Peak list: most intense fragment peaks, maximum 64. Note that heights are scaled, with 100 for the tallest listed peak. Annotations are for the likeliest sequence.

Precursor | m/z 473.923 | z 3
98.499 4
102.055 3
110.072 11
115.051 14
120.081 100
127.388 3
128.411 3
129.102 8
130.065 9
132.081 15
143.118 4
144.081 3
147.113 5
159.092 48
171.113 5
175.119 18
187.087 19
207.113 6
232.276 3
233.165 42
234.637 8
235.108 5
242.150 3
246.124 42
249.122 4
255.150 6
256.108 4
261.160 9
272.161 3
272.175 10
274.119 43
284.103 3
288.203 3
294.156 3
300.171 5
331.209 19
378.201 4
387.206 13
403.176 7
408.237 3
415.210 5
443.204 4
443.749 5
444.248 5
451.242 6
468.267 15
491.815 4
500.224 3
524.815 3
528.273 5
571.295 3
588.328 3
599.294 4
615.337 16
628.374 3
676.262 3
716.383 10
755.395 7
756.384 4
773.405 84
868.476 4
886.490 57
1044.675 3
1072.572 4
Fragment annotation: immonium H at 110.072 | immonium F at 120.081 | int(LG-CO) at 143.118 | immonium W at 159.092 | int(LG) at 171.113 | y1 at 175.119 | int(FS-CO) at 207.113 | a2 at 233.165 | y4^2+ at 234.637 | int(FS) at 235.108 | int(SW-CO) at 246.124 | int(TF) at 249.122 | int(SW-H2O) at 256.108 | b2 at 261.160 | int(LGT) at 272.161 | int(WL-CO) at 272.175 | int(SW) at 274.119 | int(HGV) at 294.156 | int(WL) at 300.171 | y3 at 331.209 | y7-H2O^2+ at 378.201 | y7^2+ at 387.206 | int(GTFH) at 443.204 | y8^2+ at 443.749 | y8^2+ isotope at 444.248 | y4-NH3 at 451.242 | y4 at 468.267 | y9-NH3^2+ at 528.273 | y10-H2O^2+ at 571.295 | y5 at 615.337 | y6 at 716.383 | y7-H2O at 755.395 | y7-NH3 at 756.384 | y7 at 773.405 | y8-H2O at 868.476 | y8 at 886.490 | y9 at 1072.572
Match: IFSWLGTFHGVR, probability 99%
Mods: none
Chemical formula: C69H98N18O15
Matched intensity: 81%
Bonds covered: 9 of 11
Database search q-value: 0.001
Observed mass: 1418.747 Da

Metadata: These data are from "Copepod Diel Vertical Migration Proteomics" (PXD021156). The sample was sourced from Pleuromamma xiphias. Conditions of this sample: material: whole body (single copepod); setting: open ocean, subtropical Atlantic, plankton tow. Proteins were subjected to digestion with trypsin. Instrument: Q Exactive, HCD.